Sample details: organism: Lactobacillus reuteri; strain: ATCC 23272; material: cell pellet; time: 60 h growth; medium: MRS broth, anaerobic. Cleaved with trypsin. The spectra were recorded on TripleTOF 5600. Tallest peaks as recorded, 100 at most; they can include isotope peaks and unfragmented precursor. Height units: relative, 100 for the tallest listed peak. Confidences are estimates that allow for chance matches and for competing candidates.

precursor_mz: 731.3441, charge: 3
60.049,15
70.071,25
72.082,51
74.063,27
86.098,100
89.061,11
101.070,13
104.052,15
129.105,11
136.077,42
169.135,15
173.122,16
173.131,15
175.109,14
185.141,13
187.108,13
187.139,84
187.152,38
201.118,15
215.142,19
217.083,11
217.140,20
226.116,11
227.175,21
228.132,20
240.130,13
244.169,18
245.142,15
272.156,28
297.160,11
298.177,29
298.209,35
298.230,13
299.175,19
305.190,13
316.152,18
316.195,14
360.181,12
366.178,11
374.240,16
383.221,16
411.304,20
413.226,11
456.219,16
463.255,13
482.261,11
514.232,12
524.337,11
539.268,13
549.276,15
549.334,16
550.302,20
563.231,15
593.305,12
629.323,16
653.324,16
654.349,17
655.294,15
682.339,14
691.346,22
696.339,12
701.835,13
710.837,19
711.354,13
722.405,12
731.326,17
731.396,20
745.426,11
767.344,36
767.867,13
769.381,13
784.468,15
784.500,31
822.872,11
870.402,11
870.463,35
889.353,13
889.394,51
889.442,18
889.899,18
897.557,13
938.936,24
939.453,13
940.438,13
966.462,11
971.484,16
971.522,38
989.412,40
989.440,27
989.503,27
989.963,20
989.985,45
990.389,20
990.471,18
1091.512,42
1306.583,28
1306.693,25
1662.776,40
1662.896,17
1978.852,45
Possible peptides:
#1 TITVDELDVDEDRVTMNAR [almost certain, 99%]
Elemental formula: C89H150N26O36S; Calculated mass: 2191.0427 Da; Mass error: -14.7 ppm; Share of listed intensity explained: 31%; Bonds covered: 9 of 18; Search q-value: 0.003; From protein: Acyl carrier protein (acpP, A5VK77); Position in protein: 14-32; Observed mass: 2191.010 Da; Order taken from the database: T1-I2, V9-D10, E11-R13, V14-R19
Peak labels:
86.098	Imm-L/I
187.139	a2
72.082	Imm-V
889.394	y15²⁺
1091.512	y9
1662.776	y14
767.344	y13²⁺
298.177	b3-H2O
989.440	y17²⁺
938.936	y16²⁺
691.346	y6
710.837	y12²⁺
215.142	b2
316.152	int. TVD
889.899	y15²⁺ isotope
653.324	y11²⁺
104.052	Imm-M
316.195	b3
701.835	y12-H2O²⁺
939.453	y16²⁺ isotope
822.872	y14-H2O²⁺